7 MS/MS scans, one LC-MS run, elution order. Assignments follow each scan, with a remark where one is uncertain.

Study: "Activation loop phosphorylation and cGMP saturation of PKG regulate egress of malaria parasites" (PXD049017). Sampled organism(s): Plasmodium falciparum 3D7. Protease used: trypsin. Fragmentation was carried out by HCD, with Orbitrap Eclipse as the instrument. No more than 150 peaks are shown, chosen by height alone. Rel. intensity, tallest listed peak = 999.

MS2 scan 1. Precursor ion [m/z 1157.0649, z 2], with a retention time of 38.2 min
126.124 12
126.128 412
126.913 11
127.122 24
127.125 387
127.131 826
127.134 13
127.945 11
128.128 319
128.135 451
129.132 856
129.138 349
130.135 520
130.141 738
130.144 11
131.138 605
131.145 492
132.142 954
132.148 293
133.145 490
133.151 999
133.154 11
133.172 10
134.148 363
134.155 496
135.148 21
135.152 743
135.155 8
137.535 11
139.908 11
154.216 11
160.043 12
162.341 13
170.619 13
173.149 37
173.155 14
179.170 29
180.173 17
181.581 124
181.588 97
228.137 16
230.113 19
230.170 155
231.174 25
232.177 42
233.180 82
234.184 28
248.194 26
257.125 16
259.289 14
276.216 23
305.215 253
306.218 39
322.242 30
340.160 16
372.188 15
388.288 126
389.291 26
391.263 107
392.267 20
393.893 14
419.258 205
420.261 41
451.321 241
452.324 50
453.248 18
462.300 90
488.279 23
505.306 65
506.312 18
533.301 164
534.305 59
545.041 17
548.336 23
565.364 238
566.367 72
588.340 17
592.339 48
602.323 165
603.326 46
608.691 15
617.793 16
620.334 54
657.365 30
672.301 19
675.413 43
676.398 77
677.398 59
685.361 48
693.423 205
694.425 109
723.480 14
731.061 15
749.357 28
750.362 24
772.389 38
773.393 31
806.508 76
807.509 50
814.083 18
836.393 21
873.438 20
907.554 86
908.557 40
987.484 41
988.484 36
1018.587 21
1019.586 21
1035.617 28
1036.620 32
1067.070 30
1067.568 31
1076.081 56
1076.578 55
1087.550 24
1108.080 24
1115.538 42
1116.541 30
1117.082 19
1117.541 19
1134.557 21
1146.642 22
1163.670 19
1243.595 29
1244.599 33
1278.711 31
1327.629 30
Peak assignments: 451.321 is y(1); 565.364 is y(2); 693.423 is y(3); 806.508 is y(4); 907.554 is y(5); 1035.617 is y(6); 1163.670 is y(7); 419.258 is b(1); 533.301 is b(2); 620.334 is b(3); 548.336 is y(2)-NH3; 675.413 is y(3)-H2O; 676.398 is y(3)-NH3; 1018.587 is y(6)-NH3; 1146.642 is y(7)-NH3; 602.323 is b(3)-H2O; 749.357 is b(4)-H2O; 836.393 is b(5)-H3PO4; 391.263 is a(1); 505.306 is a(2); 592.339 is a(3); 230.113 is internal-QT; 257.125 is internal-QQ; 305.215 is whole tag; 126.124 is reporter ion; 126.128 is reporter ion; 127.122 is reporter ion; 127.125 is reporter ion; 127.131 is reporter ion; 127.134 is reporter ion; 128.128 is reporter ion; 128.135 is reporter ion; 129.132 is reporter ion; 129.138 is reporter ion; 130.135 is reporter ion; 130.141 is reporter ion; 130.144 is reporter ion; 131.138 is reporter ion; 131.145 is reporter ion; 132.142 is reporter ion; 132.148 is reporter ion; 133.145 is reporter ion; 133.151 is reporter ion; 133.154 is reporter ion; 134.148 is reporter ion; 134.155 is reporter ion; 135.148 is reporter ion; 135.152 is reporter ion; 135.155 is reporter ion; 306.218 is whole tag iso1; 392.267 is a(1) iso1; 420.261 is b(1) iso1; 452.324 is y(1) iso1; 506.312 is a(2) iso1; 534.305 is b(2) iso1; 566.367 is y(2) iso1; 603.326 is b(3)-H2O iso1; 677.398 is y(3)-NH3 iso1; 694.425 is y(3) iso1; 750.362 is b(4)-H2O iso1; 807.509 is y(4) iso1; 908.557 is y(5) iso1; 1019.586 is y(6)-NH3 iso1; 1036.620 is y(6) iso1
Suggested sequence: [TMTpro]-NNSM[Oxidation]S[Phospho]TNQQTIQNK[TMTpro] at M+1 (moderate, 75%); [TMTpro]-NNSM[Oxidation]ST[Phospho]NQQTIQNK[TMTpro] at M+1 (very weak, 15%)

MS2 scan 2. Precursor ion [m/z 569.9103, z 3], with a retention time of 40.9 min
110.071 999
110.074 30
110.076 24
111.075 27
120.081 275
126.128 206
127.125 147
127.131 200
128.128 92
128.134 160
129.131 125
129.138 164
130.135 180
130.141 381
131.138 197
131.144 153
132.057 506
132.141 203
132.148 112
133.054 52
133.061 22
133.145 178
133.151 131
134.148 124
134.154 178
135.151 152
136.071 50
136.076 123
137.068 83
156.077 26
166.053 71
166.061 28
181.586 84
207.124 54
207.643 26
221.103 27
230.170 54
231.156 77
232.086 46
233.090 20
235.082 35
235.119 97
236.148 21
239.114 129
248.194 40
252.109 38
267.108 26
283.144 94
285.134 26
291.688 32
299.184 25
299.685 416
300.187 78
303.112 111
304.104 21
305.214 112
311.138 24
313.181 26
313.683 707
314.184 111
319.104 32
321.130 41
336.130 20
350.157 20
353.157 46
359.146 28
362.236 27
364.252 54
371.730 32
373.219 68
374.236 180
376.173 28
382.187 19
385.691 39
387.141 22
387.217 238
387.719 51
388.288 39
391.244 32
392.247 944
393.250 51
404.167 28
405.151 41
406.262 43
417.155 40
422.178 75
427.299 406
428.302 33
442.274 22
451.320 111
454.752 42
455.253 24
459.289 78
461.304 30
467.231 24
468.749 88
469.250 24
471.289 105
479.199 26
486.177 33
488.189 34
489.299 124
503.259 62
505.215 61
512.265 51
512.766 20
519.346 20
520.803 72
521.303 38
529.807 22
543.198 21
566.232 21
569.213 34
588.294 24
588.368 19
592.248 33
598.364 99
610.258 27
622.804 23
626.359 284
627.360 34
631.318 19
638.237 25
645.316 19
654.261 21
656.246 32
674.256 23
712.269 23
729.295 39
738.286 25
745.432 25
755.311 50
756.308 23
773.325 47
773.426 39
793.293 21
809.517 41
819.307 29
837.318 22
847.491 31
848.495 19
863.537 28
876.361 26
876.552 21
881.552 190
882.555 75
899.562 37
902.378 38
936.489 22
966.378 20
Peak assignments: 166.053 is y(1); 303.112 is y(2); 417.155 is y(3); 392.247 is b(1); 489.299 is b(2); 626.359 is b(3); 313.683 is b(3)(2+); 773.426 is b(4); 387.217 is b(4)(2+); 936.489 is b(5); 468.749 is b(5)(2+); 512.265 is b(6)(2+); 239.114 is y(2)-CH4SO; 353.157 is y(3)-CH4SO; 486.177 is y(4)-H3PO4; 674.256 is y(6)-H3PO4; 837.318 is y(7)-H3PO4; 471.289 is b(2)-H2O; 503.259 is b(6)-H2O(2+); 364.252 is a(1); 461.304 is a(2); 598.364 is a(3); 745.432 is a(4); 207.124 is internal-PH-CO; 235.119 is internal-PH; 252.109 is internal-NH; 283.144 is internal-FY-CO; 285.134 is internal-HF; 311.138 is internal-FY; 382.187 is internal-PHF; 110.071 is Imm-H; 120.081 is Imm-F; 136.076 is Imm-Y; 305.214 is whole tag; 126.128 is reporter ion; 127.125 is reporter ion; 127.131 is reporter ion; 128.128 is reporter ion; 128.134 is reporter ion; 129.131 is reporter ion; 129.138 is reporter ion; 130.135 is reporter ion; 130.141 is reporter ion; 131.138 is reporter ion; 131.144 is reporter ion; 132.141 is reporter ion; 132.148 is reporter ion; 133.145 is reporter ion; 133.151 is reporter ion; 134.148 is reporter ion; 134.154 is reporter ion; 135.151 is reporter ion; 111.075 is Imm-H iso1; 314.184 is b(3)(2+) iso1; 387.719 is b(4)(2+) iso1; 393.250 is b(1) iso1; 469.250 is b(5)(2+) iso1; 512.766 is b(6)(2+) iso1; 627.360 is b(3) iso1
Suggested sequence: [TMTpro]-SPHFYSTS[Phospho]NHM[Oxidation] (moderate, 65%); [TMTpro]-SPHFYS[Phospho]TSNHM[Oxidation] (very weak, 25%); [TMTpro]-SPHFYST[Phospho]SNHM[Oxidation] (very weak, 10%)

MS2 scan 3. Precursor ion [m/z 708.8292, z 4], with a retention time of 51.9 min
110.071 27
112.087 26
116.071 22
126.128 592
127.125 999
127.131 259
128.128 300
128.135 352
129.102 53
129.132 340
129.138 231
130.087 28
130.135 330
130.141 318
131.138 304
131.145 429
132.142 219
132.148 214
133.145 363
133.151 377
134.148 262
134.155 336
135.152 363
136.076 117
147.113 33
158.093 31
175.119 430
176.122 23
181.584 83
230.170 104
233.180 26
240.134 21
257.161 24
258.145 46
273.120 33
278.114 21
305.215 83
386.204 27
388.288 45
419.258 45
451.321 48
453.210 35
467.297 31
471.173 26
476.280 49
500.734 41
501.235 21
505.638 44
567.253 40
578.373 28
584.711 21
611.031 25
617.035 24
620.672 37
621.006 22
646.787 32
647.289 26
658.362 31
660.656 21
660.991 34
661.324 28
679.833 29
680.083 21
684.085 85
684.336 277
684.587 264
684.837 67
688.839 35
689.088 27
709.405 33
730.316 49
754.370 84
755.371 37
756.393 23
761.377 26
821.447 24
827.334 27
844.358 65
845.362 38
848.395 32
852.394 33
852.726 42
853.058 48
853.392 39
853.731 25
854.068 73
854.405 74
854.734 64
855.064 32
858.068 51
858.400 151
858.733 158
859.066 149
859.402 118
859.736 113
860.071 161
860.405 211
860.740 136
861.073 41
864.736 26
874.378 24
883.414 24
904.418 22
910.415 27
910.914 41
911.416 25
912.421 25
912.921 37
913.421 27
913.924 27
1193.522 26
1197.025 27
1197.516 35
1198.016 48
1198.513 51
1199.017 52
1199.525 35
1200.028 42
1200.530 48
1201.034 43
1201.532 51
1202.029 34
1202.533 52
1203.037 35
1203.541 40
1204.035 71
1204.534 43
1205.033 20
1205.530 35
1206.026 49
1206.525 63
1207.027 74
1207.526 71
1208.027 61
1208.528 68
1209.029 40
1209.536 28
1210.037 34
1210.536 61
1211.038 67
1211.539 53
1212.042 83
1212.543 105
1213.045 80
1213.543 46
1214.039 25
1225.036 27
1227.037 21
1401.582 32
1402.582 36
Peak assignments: 175.119 is y(1); 453.210 is y(3); 567.253 is y(4); 730.316 is y(5); 844.358 is y(6); 500.734 is y(7)(2+); 646.787 is y(9)(2+); 419.258 is b(1); 476.280 is b(2); 754.370 is b(4); 883.414 is b(5); 658.362 is b(6)(2+); 158.093 is y(1)-NH3; 273.120 is y(2)-NH3; 827.334 is y(6)-NH3; 684.085 is precursor-H3PO4(4+); 112.087 is Imm-R-NH3; 136.076 is Imm-Y; 305.215 is whole tag; 126.128 is reporter ion; 127.125 is reporter ion; 127.131 is reporter ion; 128.128 is reporter ion; 128.135 is reporter ion; 129.132 is reporter ion; 129.138 is reporter ion; 130.135 is reporter ion; 130.141 is reporter ion; 131.138 is reporter ion; 131.145 is reporter ion; 132.142 is reporter ion; 132.148 is reporter ion; 133.145 is reporter ion; 133.151 is reporter ion; 134.148 is reporter ion; 134.155 is reporter ion; 135.152 is reporter ion; 176.122 is y(1) iso1; 501.235 is y(7)(2+) iso1; 647.289 is y(9)(2+) iso1; 684.336 is precursor-H3PO4(4+) iso1; 684.587 is precursor-H3PO4(4+) iso2; 684.837 is precursor-H3PO4(4+) iso3; 755.371 is b(4) iso1; 845.362 is y(6) iso1
Suggested sequence: [TMTpro]-NGYDEK[TMTpro]GS[Phospho]YERNYNYDR at M+1 (very strong, 98%)

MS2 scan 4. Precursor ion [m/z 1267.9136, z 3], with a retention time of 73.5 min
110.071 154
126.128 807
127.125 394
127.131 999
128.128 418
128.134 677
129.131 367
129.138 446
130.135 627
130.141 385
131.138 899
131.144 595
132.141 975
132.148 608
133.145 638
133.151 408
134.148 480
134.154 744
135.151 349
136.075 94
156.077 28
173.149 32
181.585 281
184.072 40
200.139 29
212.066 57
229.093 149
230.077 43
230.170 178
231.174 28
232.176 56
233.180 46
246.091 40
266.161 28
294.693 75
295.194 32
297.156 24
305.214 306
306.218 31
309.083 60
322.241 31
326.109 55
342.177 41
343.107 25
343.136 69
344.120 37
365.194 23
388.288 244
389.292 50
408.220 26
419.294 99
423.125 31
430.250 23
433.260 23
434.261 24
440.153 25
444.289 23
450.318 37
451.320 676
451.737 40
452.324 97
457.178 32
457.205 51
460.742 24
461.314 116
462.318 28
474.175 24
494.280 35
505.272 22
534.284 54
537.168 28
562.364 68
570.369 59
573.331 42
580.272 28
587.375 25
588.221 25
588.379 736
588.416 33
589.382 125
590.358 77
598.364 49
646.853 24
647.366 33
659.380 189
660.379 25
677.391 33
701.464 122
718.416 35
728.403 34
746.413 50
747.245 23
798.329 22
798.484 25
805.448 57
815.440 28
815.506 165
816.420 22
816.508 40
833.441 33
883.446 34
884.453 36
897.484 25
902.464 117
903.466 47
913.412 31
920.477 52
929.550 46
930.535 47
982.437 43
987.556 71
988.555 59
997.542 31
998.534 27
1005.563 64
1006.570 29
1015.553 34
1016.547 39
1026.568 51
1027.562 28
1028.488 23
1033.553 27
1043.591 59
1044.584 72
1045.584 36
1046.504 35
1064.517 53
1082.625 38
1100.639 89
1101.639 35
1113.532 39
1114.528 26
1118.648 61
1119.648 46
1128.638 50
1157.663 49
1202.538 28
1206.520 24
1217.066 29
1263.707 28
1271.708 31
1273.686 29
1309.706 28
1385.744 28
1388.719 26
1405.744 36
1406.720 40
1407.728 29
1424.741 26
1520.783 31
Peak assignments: 451.320 is y(1); 588.379 is y(2); 294.693 is y(2)(2+); 701.464 is y(3); 815.506 is y(4); 930.535 is y(5); 1044.584 is y(6); 1157.663 is y(7); 1271.708 is y(8); 1385.744 is y(9); 461.314 is b(1); 590.358 is b(2); 677.391 is b(3); 570.369 is y(2)-H2O; 798.484 is y(4)-NH3; 573.331 is b(2)-NH3; 659.380 is b(3)-H2O; 746.413 is b(4)-H3PO4; 913.412 is b(5)-H3PO4; 457.205 is b(5)-H3PO4(2+); 1113.532 is b(7)-H3PO4; 562.364 is a(2); 229.093 is internal-NN; 230.077 is internal-NN[Deamidated]; 246.091 is internal-NM; 342.177 is internal-NNI; 343.136 is internal-NNN; 344.120 is internal-NN[Deamidated]N; 365.194 is internal-NIH; 457.178 is internal-NNNN; 474.175 is internal-NNNM; 110.071 is Imm-H; 136.075 is Imm-Y; 305.214 is whole tag; 126.128 is reporter ion; 127.125 is reporter ion; 127.131 is reporter ion; 128.128 is reporter ion; 128.134 is reporter ion; 129.131 is reporter ion; 129.138 is reporter ion; 130.135 is reporter ion; 130.141 is reporter ion; 131.138 is reporter ion; 131.144 is reporter ion; 132.141 is reporter ion; 132.148 is reporter ion; 133.145 is reporter ion; 133.151 is reporter ion; 134.148 is reporter ion; 134.154 is reporter ion; 135.151 is reporter ion; 295.194 is y(2)(2+) iso1; 306.218 is whole tag iso1; 452.324 is y(1) iso1; 462.318 is b(1) iso1; 589.382 is y(2) iso1; 660.379 is b(3)-H2O iso1; 816.508 is y(4) iso1; 1045.584 is y(6) iso1; 1114.528 is b(7)-H3PO4 iso1
Suggested sequence: [TMTpro]-RESS[Phospho]S[Phospho]SLLYNNNNNNNMNNINN[Deamidated]NIHK[TMTpro] (weak, 45%); [TMTpro]-RESS[Phospho]S[Phospho]SLLYNNNNNNNMNN[Deamidated]INNNIHK[TMTpro] (very weak, 10%); [TMTpro]-RESSS[Phospho]SLLY[Phospho]NNNNNNNMNNINNNIHK[TMTpro] at M+1 (very weak, 10%); [TMTpro]-RESS[Phospho]S[Phospho]SLLYNNNNNNNMNNIN[Deamidated]NNIHK[TMTpro] (very weak, 10%)

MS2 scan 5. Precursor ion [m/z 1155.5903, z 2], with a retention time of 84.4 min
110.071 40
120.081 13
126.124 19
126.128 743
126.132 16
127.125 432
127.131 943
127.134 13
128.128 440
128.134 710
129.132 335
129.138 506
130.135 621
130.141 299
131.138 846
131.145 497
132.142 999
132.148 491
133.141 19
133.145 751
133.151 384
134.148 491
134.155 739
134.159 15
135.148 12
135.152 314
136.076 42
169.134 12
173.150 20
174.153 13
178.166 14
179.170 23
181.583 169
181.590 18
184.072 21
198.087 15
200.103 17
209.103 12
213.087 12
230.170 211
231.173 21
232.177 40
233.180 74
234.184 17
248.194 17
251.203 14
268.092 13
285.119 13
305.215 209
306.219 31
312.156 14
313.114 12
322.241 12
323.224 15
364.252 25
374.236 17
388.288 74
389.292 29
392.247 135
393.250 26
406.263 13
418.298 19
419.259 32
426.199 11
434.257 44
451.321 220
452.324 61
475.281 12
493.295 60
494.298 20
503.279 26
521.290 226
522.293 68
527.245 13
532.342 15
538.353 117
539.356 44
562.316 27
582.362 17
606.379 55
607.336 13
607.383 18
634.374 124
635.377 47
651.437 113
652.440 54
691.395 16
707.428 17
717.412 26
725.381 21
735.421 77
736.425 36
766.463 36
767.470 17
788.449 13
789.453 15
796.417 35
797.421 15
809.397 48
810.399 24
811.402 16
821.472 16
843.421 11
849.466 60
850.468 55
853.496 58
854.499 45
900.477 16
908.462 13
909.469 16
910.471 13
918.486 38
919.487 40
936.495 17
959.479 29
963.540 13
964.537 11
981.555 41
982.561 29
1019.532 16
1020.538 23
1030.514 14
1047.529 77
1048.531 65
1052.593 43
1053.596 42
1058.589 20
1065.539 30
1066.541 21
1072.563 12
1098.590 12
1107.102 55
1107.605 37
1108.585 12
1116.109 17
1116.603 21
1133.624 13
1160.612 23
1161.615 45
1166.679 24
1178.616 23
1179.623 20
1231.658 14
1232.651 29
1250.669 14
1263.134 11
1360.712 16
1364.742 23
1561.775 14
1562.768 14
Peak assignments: 451.321 is y(1); 538.353 is y(2); 651.437 is y(3); 766.463 is y(4); 853.496 is y(5); 981.555 is y(6); 1052.593 is y(7); 392.247 is b(1); 521.290 is b(2); 634.374 is b(3); 735.421 is b(4); 849.466 is b(5); 963.540 is y(6)-H2O; 503.279 is b(2)-H2O; 717.412 is b(4)-H2O; 918.486 is b(6)-H3PO4; 1047.529 is b(7)-H3PO4; 1160.612 is b(8)-H3PO4; 1231.658 is b(9)-H3PO4; 1561.775 is b(12)-H3PO4; 364.252 is a(1); 493.295 is a(2); 606.379 is a(3); 707.428 is a(4); 821.472 is a(5); 200.103 is internal-AQ; 305.215 is whole tag; 126.124 is reporter ion; 126.128 is reporter ion; 126.132 is reporter ion; 127.125 is reporter ion; 127.131 is reporter ion; 127.134 is reporter ion; 128.128 is reporter ion; 128.134 is reporter ion; 129.132 is reporter ion; 129.138 is reporter ion; 130.135 is reporter ion; 130.141 is reporter ion; 131.138 is reporter ion; 131.145 is reporter ion; 132.142 is reporter ion; 132.148 is reporter ion; 133.141 is reporter ion; 133.145 is reporter ion; 133.151 is reporter ion; 134.148 is reporter ion; 134.155 is reporter ion; 134.159 is reporter ion; 135.148 is reporter ion; 135.152 is reporter ion; 306.219 is whole tag iso1; 393.250 is b(1) iso1; 452.324 is y(1) iso1; 494.298 is a(2) iso1; 522.293 is b(2) iso1; 539.356 is y(2) iso1; 607.383 is a(3) iso1; 635.377 is b(3) iso1; 652.440 is y(3) iso1; 736.425 is b(4) iso1; 767.470 is y(4) iso1; 850.468 is b(5) iso1; 854.499 is y(5) iso1; 919.487 is b(6)-H3PO4 iso1; 964.537 is y(6)-H2O iso1; 982.561 is y(6) iso1; 1048.531 is b(7)-H3PO4 iso1; 1053.596 is y(7) iso1; 1562.768 is b(12)-H3PO4 iso1
Suggested sequence: [TMTpro]-SELTNS[Phospho]ELAQSDLSK[TMTpro] (very strong, 99%)

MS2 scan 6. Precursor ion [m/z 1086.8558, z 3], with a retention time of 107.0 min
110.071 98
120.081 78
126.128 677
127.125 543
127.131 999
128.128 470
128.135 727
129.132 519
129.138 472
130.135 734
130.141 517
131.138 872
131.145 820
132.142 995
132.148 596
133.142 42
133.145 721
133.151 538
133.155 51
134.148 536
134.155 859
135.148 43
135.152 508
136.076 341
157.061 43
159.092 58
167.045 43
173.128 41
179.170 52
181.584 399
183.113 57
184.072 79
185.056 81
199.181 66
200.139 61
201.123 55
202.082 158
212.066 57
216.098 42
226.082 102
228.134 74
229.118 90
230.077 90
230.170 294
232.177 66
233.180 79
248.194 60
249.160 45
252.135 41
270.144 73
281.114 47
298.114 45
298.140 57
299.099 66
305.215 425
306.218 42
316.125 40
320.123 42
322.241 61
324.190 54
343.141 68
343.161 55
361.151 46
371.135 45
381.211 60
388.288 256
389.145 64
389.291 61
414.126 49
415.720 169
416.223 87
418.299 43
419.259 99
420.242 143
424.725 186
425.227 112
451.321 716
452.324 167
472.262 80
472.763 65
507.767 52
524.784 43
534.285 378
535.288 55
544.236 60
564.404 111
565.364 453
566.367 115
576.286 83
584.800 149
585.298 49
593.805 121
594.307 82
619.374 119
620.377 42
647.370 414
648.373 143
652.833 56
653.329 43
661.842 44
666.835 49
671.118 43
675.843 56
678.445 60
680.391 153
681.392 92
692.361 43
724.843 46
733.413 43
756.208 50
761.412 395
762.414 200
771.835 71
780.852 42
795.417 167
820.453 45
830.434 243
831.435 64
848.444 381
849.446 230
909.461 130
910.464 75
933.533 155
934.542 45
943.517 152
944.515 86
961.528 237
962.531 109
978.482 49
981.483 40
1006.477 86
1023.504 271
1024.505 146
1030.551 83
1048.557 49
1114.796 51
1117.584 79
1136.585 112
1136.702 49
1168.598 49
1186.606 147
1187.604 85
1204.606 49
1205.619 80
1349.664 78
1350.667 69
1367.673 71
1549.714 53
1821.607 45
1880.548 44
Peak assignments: 451.321 is y(1); 565.364 is y(2); 680.391 is y(3); 795.417 is y(4); 909.461 is y(5); 1023.504 is y(6); 1136.585 is y(7); 978.482 is y(14)(2+); 420.242 is b(1); 534.285 is b(2); 647.370 is b(3); 761.412 is b(4); 848.444 is b(5); 961.528 is b(6); 1048.557 is b(7); 1006.477 is y(6)-NH3; 1549.714 is y(11)-NH3; 830.434 is b(5)-H2O; 943.517 is b(6)-H2O; 1030.551 is b(7)-H2O; 1117.584 is b(8)-H3PO4; 1204.606 is b(9)-H3PO4; 1367.673 is b(10)-H3PO4; 619.374 is a(3); 733.413 is a(4); 820.453 is a(5); 933.533 is a(6); 173.128 is internal-SL-CO; 183.113 is internal-SL-H2O; 184.072 is internal-NS-H2O; 200.139 is internal-NI-CO; 201.123 is internal-SL; 202.082 is internal-NS; 228.134 is internal-NI; 229.118 is internal-LD; 230.077 is internal-DN; 298.114 is internal-NSN-H2O; 316.125 is internal-NSN; 343.161 is internal-LDN; 136.076 is Imm-Y; 305.215 is whole tag; 126.128 is reporter ion; 127.125 is reporter ion; 127.131 is reporter ion; 128.128 is reporter ion; 128.135 is reporter ion; 129.132 is reporter ion; 129.138 is reporter ion; 130.135 is reporter ion; 130.141 is reporter ion; 131.138 is reporter ion; 131.145 is reporter ion; 132.142 is reporter ion; 132.148 is reporter ion; 133.142 is reporter ion; 133.145 is reporter ion; 133.151 is reporter ion; 133.155 is reporter ion; 134.148 is reporter ion; 134.155 is reporter ion; 135.148 is reporter ion; 135.152 is reporter ion; 306.218 is whole tag iso1; 452.324 is y(1) iso1; 535.288 is b(2) iso1; 566.367 is y(2) iso1; 620.377 is a(3) iso1; 648.373 is b(3) iso1; 681.392 is y(3) iso1; 762.414 is b(4) iso1; 831.435 is b(5)-H2O iso1; 849.446 is b(5) iso1; 910.464 is y(5) iso1; 934.542 is a(6) iso1; 944.515 is b(6)-H2O iso1; 962.531 is b(6) iso1; 1024.505 is y(6) iso1; 1205.619 is b(9)-H3PO4 iso1
Suggested sequence: [TMTpro]-DNINSLSS[Phospho]SYILDNSNINNDDNK[TMTpro] at M+1 (weak, 45%); [TMTpro]-DNINSLSSS[Phospho]YILDNSNINNDDNK[TMTpro] at M+1 (weak, 45%)

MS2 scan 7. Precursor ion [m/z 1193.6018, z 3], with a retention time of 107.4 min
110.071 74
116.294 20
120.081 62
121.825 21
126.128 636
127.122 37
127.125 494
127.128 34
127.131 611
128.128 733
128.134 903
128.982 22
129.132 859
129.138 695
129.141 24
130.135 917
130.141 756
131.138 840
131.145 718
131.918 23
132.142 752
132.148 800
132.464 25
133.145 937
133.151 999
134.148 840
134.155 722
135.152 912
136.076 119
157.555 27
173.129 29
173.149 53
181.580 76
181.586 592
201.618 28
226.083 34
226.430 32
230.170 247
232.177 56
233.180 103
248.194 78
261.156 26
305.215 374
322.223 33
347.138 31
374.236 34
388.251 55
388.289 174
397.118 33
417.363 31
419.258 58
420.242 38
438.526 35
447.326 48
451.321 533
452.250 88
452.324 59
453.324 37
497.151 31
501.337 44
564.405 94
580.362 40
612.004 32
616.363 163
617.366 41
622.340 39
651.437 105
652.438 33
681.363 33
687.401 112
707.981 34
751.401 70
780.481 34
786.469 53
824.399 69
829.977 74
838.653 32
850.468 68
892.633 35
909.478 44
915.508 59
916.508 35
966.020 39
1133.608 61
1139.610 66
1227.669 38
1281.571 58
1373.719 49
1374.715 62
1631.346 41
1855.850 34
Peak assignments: 451.321 is y(1); 564.405 is y(2); 651.437 is y(3); 780.481 is y(4); 1139.610 is y(7); 786.469 is y(8)(2+); 829.977 is y(9)(2+); 452.250 is b(1); 751.401 is b(4); 850.468 is b(5); 966.020 is y(12)-NH3(2+); 501.337 is b(2)-CH4SO; 616.363 is b(3)-CH4SO; 687.401 is b(4)-CH4SO; 915.508 is b(6)-CH4SO; 1855.850 is b(14)-CH4SO; 305.215 is whole tag; 126.128 is reporter ion; 127.122 is reporter ion; 127.125 is reporter ion; 127.128 is reporter ion; 127.131 is reporter ion; 128.128 is reporter ion; 128.134 is reporter ion; 129.132 is reporter ion; 129.138 is reporter ion; 129.141 is reporter ion; 130.135 is reporter ion; 130.141 is reporter ion; 131.138 is reporter ion; 131.145 is reporter ion; 132.142 is reporter ion; 132.148 is reporter ion; 133.145 is reporter ion; 133.151 is reporter ion; 134.148 is reporter ion; 134.155 is reporter ion; 135.152 is reporter ion; 452.324 is y(1) iso1; 453.324 is y(1) iso2; 617.366 is b(3)-CH4SO iso1; 652.438 is y(3) iso1; 916.508 is b(6)-CH4SO iso1
Suggested sequence: [TMTpro]-M[Oxidation]IDAVEES[Phospho]IEISSDSK[TMTpro]EETESIK[TMTpro] at M+1 (weak, 60%); [TMTpro]-M[Oxidation]IDAVEESIEIS[Phospho]SDSK[TMTpro]EETESIK[TMTpro] at M+1 (very weak, 15%); [TMTpro]-M[Oxidation]IDAVEESIEISS[Phospho]DSK[TMTpro]EETESIK[TMTpro] at M+1 (very weak, 10%)